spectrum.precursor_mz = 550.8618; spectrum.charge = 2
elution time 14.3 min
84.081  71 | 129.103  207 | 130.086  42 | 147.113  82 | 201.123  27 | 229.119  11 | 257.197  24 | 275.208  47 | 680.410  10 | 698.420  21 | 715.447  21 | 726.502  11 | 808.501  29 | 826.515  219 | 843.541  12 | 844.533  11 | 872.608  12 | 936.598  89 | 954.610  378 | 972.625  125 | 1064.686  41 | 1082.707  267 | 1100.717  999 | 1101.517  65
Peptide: EVIRVTKKK
Posterior probability: 0.99
Modifications: none; Formula: C49H93N15O13; Calculated monoisotopic mass: 1099.7077 Da; Cleavages seen: 4 of 8; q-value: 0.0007; Protein's organism: Homo sapiens; Measured neutral mass: 1099.709 Da
Ion assignments:
147.113,y1 +K
275.208,y2 +K
872.608,y7
229.119,b2 +EV
698.420,b6
826.515,b7 +K
954.610,b8 +K
129.103,y1-18
130.086,y1-17
257.197,y2-18
680.410,b6-18
808.501,b7-18
936.598,b8-18
201.123,a2
1100.717,precursor
84.081,immonium K-17

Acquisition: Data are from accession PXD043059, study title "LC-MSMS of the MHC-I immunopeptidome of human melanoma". The sample analysed here came from Homo sapiens. Was there a digestion step? No, the peptides were measured without protease treatment. Analysis was carried out on orbitrap.